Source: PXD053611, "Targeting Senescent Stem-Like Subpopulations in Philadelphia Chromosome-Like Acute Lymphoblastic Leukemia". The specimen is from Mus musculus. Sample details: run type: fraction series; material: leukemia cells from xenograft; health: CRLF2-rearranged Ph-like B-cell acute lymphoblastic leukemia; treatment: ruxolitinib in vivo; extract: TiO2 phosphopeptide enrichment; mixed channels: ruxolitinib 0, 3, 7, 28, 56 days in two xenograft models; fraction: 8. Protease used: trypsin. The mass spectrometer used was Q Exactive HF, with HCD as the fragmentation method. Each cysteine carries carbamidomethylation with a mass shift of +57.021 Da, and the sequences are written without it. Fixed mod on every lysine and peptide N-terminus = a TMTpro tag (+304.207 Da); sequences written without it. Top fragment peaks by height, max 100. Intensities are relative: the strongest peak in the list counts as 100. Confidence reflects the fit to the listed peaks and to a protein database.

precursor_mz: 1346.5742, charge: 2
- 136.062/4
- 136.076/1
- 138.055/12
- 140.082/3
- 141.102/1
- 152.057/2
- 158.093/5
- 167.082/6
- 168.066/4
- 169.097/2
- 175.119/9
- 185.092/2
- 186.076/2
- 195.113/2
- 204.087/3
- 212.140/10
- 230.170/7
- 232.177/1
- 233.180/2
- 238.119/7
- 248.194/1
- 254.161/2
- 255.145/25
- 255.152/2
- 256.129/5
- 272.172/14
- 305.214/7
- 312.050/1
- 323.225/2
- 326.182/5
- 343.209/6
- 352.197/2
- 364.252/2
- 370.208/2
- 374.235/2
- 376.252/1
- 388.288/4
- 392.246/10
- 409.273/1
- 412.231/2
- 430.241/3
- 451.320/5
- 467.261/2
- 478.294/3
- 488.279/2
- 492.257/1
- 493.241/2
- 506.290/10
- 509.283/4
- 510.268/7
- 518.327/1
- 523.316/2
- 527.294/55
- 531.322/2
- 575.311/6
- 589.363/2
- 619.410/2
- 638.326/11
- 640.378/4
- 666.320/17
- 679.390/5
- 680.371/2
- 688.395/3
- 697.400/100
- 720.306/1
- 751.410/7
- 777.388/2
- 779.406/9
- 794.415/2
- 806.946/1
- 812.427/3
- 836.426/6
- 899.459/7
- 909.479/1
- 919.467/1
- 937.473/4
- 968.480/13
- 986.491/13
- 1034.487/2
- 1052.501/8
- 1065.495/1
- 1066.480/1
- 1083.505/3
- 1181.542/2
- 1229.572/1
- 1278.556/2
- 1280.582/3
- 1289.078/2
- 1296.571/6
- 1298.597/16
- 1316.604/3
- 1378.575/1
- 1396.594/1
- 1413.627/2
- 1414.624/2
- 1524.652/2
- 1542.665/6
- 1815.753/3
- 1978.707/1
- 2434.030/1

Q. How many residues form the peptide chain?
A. It has 22 residues.

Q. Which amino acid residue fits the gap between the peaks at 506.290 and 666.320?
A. For a gap of 160.030, the match is cysteine (C) with carbamidomethylation, with residue mass 160.031.

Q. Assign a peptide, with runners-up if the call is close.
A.
1) SNCLGTDEDS(ph)QDSSDGIPSAPR: 90%
2) SNCLGTDEDSQDS(ph)SDGIPSAPR: 5%

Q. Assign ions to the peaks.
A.
141.102,AP-28 internal
158.093,y1-17
167.082,PS-18 internal
169.097,AP internal
175.119,y1
185.092,PS internal
238.119,PSA-18 internal
254.161,y2-18
255.145,y2-17
256.129,PSA internal
272.172,y2
305.214,tag ion
326.182,y3-17
343.209,y3
364.252,a1
392.246,b1
412.231,y4-18
430.241,y4
478.294,a2
488.279,b2-18
506.290,b2
509.283,y5-18
510.268,y5-17
527.294,y5
638.326,a3
640.378,y6
666.320,b3
679.390,y7-18
680.371,y7-17
697.400,y7
751.410,a4
779.406,b4
794.415,y8-18
812.427,y8
836.426,b5
899.459,y9
909.479,a6
919.467,b6-18
937.473,b6
968.480,y10-18
986.491,y10
1034.487,b7-18
1052.501,b7
1083.505,y11-18
1181.542,b8
1229.572,y12
1278.556,b9-18
1296.571,b9
1298.597,y13-98
1378.575,y13-18
1413.627,y14-98
1414.624,y14-98 isotope
1542.665,y15-98
1815.753,y18-98
1978.707,b15-17

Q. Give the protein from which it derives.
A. Histone acetyltransferase KAT5 (Kat5, Q8CHK4), residues 190 to 211.

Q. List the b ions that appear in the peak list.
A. b1, b2, b3, b4, b5, b6, b7, b8 and b9.